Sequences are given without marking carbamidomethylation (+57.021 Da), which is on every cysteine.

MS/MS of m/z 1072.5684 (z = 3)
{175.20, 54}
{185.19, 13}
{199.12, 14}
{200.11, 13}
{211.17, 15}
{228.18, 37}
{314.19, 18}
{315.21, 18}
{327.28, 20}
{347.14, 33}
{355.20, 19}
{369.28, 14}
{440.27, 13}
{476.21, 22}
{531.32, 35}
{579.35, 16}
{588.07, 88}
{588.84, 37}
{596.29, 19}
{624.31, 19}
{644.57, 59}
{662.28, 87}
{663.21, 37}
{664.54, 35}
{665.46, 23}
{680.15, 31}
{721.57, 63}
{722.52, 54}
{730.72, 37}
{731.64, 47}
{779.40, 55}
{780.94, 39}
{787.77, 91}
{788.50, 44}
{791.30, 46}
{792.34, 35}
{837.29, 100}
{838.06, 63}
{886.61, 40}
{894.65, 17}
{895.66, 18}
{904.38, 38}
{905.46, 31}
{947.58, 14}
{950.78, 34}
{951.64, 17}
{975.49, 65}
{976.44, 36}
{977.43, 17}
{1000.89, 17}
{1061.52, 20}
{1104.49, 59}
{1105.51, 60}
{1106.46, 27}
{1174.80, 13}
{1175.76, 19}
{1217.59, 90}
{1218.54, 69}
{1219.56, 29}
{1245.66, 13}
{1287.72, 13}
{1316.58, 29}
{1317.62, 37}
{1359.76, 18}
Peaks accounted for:
175.20  y(1)
347.14  y(3)
476.21  y(4)
662.28  y(6)
791.30  y(7)
904.38  y(8)
975.49  y(9)
1104.49  y(10)
1217.59  y(11)
1316.58  y(12)
211.17  b(2)
369.28  b(4)
185.19  b(4)++
596.29  b(6)
355.20  b(7)++
947.58  b(9)
1174.80  b(11)
588.07  b(11)++
1287.72  b(12)
644.57  b(12)++
680.15  b(13)++
730.72  b(14)++
787.77  b(15)++
837.29  b(16)++
886.61  b(17)++
950.78  b(18)++
579.35  b(6)-NH3
440.27  a(5)
663.21  y(6) M+1
976.44  y(9) M+1
1218.54  y(11) M+1
Candidate sequences:
* IPTGVQITHLNLATNVVQVIEALEGEEGDR [99%]
Modified residues: none; Formula: C139H231N39O48; Calculated monoisotopic mass: 3214.6834 Da; Error: +0.0 ppm; Intensity explained: 56%; Cleavages seen: 22 of 29; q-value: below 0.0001; Organism: Mycolicibacterium smegmatis; Order taken from the database: I1-P2, T3-G4, V5-Q6, T8-H9, L10-N11, G25-E26, G28-D29

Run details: Species sampled: Mycolicibacterium smegmatis. Sample conditions: material: whole cells; medium: Middlebrook 7H9; time: mid-exponential phase (OD600 0.8); genotype: nagA deletion mutant. Digestion of the proteins employed trypsin. Run on Orbitrap Fusion. Expect fragment mass errors of up to 0.5 m/z.